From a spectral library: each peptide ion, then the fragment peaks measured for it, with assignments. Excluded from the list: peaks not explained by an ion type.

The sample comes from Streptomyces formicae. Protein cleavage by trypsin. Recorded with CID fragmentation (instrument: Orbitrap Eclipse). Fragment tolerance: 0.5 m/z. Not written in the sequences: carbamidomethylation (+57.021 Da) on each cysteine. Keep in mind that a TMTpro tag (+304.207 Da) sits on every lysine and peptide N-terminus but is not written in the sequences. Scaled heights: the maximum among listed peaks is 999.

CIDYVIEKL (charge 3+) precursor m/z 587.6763
403.78 21 y4^2+
478.22 116 b5^2+
534.81 138 y6^2+ or b6^2+
544.11 999 b8^3+
564.37 66 y2
565.44 15 y2 M+1
599.48 71 b7^2+
806.52 16 y4
856.43 21 b4
955.52 74 b5
956.49 43 b5 M+1
Probability: 0.99

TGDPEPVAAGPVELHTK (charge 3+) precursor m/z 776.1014
451.32 343 y1
552.30 294 y2
578.34 999 b3
592.85 195 y8^2+
628.45 218 y9^2+
671.43 115 y3-H2O
689.54 497 y3 or b12-H2O^2+
761.98 314 y12^2+
802.47 162 y4
804.37 644 b5
874.96 853 y14^2+
888.01 211 b15^2+
938.42 148 b16^2+
961.04 107 y16^2+
1000.46 191 b7
1071.51 172 b8
1127.65 136 y7
1142.55 366 b9
1184.66 349 y8
1199.61 189 b10
1255.66 163 y9
Probability: 0.99

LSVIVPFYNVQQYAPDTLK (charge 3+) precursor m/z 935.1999
439.27 38 y5^2+
451.33 134 y1
564.39 68 y2
604.39 58 b3
665.33 37 y3
717.48 97 b4
718.62 54 b4 M+1
719.41 118 b10^2+
816.58 643 b5
817.54 351 b5 M+1
847.42 143 b12^2+
859.44 41 y5-H2O
877.49 999 y5
878.49 563 y5 M+1
948.57 193 y6
964.49 206 b14^2+
994.99 147 y14^2+
1111.50 263 y7 or b17-H2O^2+
1223.74 61 b8
1224.77 58 b8 M+1
1337.69 36 b9
1436.78 139 b10
1437.83 105 b10 M+1
1564.88 58 b11
1565.91 52 b11 M+1
Probability: 0.99